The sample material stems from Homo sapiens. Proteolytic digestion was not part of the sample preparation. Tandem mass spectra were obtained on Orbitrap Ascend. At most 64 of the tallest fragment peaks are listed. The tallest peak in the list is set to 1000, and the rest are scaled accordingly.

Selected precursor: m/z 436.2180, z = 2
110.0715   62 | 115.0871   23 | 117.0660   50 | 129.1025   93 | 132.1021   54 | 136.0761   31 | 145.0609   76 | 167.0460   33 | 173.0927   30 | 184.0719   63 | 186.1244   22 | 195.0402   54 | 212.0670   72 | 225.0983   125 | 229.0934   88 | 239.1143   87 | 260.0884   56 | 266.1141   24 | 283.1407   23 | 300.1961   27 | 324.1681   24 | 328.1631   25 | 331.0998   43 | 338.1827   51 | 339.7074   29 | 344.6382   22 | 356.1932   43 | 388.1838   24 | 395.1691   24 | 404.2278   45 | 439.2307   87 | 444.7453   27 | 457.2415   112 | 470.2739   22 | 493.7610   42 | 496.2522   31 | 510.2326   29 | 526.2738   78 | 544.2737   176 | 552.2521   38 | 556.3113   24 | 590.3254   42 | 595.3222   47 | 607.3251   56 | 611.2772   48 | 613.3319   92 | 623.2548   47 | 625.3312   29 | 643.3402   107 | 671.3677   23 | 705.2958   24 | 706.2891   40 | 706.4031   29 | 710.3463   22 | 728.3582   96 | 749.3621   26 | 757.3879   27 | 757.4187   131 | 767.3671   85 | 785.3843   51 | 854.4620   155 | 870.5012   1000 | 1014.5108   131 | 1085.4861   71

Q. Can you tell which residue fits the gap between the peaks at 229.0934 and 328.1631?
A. A gap of 99.0697 fits valine (V), residue mass 99.0684.

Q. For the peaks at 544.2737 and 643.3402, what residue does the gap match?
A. Taking the difference yields 99.0665, in agreement with valine (V), residue mass 99.0684.

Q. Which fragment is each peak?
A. 132.1021 [y1 +L], 457.2415 [y4 +HST], 544.2737 [y5 +S], 643.3402 [y6 +V], 757.3879 [y7 +N], 229.0934 [b2 +NN], 328.1631 [b3 +V], 552.2521 [b5 +SH], 439.2307 [y4-18], 625.3312 [y6-18], 212.0670 [b2-17], 110.0715 [H immonium]

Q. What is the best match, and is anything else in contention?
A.
- NNVSHSTL: 99%
Probably mixed in: SGDGVTHTV, 2+, precursor 436.71. Ions: 145.0609 [b2], 260.0884 [b3], 356.1932 [y3], 556.3113 [y5], 613.3319 [y6], 728.3582 [y7], 785.3843 [y8]